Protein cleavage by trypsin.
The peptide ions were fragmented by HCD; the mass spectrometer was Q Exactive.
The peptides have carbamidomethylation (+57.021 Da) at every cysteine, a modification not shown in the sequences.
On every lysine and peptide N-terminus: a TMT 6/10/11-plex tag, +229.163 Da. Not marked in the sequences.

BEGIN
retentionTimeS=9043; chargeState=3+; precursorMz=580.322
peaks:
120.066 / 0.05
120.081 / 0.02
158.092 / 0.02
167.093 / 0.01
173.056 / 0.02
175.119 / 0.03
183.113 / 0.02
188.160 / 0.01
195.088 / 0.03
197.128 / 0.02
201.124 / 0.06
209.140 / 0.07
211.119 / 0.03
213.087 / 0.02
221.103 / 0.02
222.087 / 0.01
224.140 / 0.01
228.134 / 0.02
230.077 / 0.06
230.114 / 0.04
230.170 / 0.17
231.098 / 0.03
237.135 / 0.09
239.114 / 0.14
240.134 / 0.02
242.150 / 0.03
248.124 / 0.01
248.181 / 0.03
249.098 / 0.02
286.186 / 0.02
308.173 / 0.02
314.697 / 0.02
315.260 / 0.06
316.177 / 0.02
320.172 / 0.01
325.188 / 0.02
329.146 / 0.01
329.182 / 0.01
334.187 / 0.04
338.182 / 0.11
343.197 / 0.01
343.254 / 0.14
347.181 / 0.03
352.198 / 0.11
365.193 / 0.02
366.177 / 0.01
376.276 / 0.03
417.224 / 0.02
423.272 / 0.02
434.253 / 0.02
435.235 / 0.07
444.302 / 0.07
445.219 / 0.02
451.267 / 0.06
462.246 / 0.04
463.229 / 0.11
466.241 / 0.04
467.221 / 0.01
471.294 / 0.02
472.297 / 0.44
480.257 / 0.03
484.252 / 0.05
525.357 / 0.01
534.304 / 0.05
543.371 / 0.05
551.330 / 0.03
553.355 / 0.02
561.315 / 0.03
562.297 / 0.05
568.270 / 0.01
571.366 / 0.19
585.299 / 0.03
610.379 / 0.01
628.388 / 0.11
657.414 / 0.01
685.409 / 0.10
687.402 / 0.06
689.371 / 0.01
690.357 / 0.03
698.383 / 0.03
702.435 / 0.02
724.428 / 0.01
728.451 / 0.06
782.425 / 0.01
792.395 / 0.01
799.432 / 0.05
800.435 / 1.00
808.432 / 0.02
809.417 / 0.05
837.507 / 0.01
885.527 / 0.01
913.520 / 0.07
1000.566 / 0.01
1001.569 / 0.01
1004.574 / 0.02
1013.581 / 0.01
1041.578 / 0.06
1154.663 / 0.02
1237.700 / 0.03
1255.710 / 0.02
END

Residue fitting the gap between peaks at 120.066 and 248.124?
Measured gap 128.058 versus residue mass 128.059: a match to glutamine (Q).

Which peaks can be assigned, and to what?
120.066: y1, 248.124: y2, 484.252: y4, 585.299: y5, 698.383: y6, 343.254: b1, 472.297: b2, 571.366: b3, 628.388: b4, 685.409: b5, 800.435: b6, 913.520: b7, 1041.578: b8, 1154.663: b9, 1255.710: b10, 230.114: y2-H2O, 231.098: y2-NH3, 329.182: y3-H2O, 466.241: y4-H2O, 467.221: y4-NH3, 568.270: y5-NH3, 808.432: y7-H2O, 809.417: y7-NH3, 553.355: b3-H2O, 610.379: b4-H2O, 782.425: b6-H2O, 1237.700: b10-H2O, 315.260: a1, 444.302: a2, 543.371: a3, 657.414: a5, 885.527: a7, 1013.581: a8, 173.056: int GD, 209.140: int HV-CO, 211.119: int TH-CO, 221.103: int TH-H2O, 228.134: int VQ, 230.077: int GGD, 237.135: int HV, 239.114: int TH, 242.150: int IQ, 320.172: int THV-H2O, 325.188: int QLT-H2O, 329.146: int VGGD, 334.187: int LTH-H2O, 338.182: int THV, 343.197: int QLT, 352.198: int LTH, 365.193: int HVQ, 451.267: int LTHV, 480.257: int QLTH, 230.170: cleaved tag

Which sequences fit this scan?
LEVGGDIQLTHVQT
Confidence: confident, 99%

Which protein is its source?
Galectin-9B (LGALS9B, Q3B8N2), residues 343 to 356; number of other genes with the same peptide: 2.